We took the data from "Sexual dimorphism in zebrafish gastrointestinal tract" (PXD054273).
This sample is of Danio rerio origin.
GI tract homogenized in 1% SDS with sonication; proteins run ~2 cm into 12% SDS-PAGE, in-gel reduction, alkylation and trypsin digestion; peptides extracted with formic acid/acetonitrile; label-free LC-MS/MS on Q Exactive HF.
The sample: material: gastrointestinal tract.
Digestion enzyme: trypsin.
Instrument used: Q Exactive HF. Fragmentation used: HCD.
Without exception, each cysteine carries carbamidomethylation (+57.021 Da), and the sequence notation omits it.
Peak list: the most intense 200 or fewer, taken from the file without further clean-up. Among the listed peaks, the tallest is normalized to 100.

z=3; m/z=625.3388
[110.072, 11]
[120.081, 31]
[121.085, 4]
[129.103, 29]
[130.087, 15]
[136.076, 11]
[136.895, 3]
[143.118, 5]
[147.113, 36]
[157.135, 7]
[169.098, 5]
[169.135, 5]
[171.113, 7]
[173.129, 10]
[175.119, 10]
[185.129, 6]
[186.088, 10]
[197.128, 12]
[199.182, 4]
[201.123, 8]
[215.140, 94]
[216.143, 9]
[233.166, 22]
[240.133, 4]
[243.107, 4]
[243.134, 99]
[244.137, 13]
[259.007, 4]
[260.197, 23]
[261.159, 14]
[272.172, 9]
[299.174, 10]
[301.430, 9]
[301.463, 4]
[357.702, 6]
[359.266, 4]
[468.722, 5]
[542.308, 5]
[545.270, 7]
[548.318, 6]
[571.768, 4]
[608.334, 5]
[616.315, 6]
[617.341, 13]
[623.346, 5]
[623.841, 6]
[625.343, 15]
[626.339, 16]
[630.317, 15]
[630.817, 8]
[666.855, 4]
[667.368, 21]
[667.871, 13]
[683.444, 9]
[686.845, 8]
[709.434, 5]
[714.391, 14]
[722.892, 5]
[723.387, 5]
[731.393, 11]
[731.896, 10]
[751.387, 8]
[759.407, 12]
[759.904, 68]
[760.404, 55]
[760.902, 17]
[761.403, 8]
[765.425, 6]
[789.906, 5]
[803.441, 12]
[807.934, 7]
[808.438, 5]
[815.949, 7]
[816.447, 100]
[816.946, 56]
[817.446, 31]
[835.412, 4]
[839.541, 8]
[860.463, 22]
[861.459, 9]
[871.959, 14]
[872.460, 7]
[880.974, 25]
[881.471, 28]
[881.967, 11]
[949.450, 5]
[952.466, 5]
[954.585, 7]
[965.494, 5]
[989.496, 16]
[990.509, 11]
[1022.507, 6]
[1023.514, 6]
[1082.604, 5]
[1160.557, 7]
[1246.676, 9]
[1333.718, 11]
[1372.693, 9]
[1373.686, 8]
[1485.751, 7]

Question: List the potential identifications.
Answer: IEIGQSYEN[Deamidated]RPLNVLK
Confidence in the match: fairly confident
Other candidates: IEIGQSYENRPLN[Deamidated]VLK [doubtful]
Too few site-determining ions to place the modification firmly.

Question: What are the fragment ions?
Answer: 816.447 [y14++]; 243.134 [b2]; 215.140 [a2]; 759.904 [y13++]; 816.946 [y14++ 13C]; 760.404 [y13++ 13C]; 147.113 [y1]; 817.446 [y14++ 13C2]; 129.103 [y1-H2O]; 881.471 [y15++ 13C]; 880.974 [y15++]; 260.197 [y2]; 667.368 [y11++]; 760.902 [y13++ 13C2]; 625.343 [parent+++]; 130.087 [y1-NH3]; 871.959 [y15-H2O++]; 667.871 [y11++ 13C]; 244.137 [b2 13C]; 881.967 [y15++ 13C2]; 731.393 [y12++]; 1333.718 [y11]; 136.076 [imm. Y]; 731.896 [y12++ 13C]; 186.088 [internal GQ]; 299.174 [internal IGQ]; 683.444 [y6]; 1246.676 [y10]; 216.143 [a2 13C]; 751.387 [y13-NH3++]; 839.541 [y7]; 761.403 [y13++ 13C3]; 807.934 [y14-NH3++]; 954.585 [y8]; 171.113 [internal IG]; 872.460 [y15-H2O++ 13C]; 722.892 [y12-NH3++]; 143.118 [internal IG-CO]; 542.308 [y9++]; 808.438 [y14-NH3++ 13C]; 359.266 [y3]

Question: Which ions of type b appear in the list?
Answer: b2.